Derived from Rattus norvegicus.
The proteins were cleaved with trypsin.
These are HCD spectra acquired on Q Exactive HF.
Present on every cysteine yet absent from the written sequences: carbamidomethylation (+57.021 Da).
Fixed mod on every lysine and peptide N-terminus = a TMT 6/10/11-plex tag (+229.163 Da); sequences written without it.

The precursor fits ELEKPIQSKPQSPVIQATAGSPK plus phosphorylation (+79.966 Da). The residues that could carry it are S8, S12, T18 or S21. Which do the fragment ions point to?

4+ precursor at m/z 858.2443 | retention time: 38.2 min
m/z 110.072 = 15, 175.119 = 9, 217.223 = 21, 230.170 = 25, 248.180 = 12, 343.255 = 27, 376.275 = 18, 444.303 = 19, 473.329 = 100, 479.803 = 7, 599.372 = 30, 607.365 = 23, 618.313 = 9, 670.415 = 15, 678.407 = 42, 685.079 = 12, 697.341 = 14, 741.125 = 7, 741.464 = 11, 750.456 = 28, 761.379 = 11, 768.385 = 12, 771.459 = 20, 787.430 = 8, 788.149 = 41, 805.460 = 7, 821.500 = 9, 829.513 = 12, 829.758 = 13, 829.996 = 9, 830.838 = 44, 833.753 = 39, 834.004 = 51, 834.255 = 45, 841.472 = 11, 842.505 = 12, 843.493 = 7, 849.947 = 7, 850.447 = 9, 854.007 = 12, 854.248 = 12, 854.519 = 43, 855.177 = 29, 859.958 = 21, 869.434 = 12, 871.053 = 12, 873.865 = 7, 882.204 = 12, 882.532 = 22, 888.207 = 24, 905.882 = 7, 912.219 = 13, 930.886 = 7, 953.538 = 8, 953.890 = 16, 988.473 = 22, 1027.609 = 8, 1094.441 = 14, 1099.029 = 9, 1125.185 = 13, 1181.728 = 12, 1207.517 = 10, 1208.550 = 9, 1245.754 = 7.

There is a fit between y4 at 697.341, y5 at 768.385 and b18 3+ at 888.207 and S21, and none between y4 at 697.341, y5 at 768.385 and b18 3+ at 888.207 and T18. What is seen for b15 3+ at 788.149, b16 3+ at 830.838 and b17 3+ at 854.519 fits S21 and does not fit S12. It is S21, and not S8, that fits b15 3+ at 788.149, b16 3+ at 830.838 and b17 3+ at 854.519. Site = S21; peptide = ELEKPIQSKPQSPVIQATAGS[+79.9663]PK.

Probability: 0.98
Matched peaks:
230.170 → whole tag
376.275 → y1
444.303 → a2
473.329 → y2
479.803 → b4 2+
599.372 → y4-H3PO4
670.415 → y5-H3PO4
685.079 → b12 3+
697.341 → y4
750.456 → b14 3+
768.385 → y5
771.459 → y6-H3PO4
788.149 → b15 3+
830.838 → b16 3+
833.753 → p-H3PO4 4+
834.004 → p-H3PO4 4+ iso1
834.255 → p-H3PO4 4+ iso2
842.505 → y7-H3PO4
854.519 → b17 3+
869.434 → y6
871.053 → b9 2+
888.207 → b18 3+
930.886 → b20 3+
1125.185 → b14 2+
1181.728 → b15 2+
1245.754 → b16 2+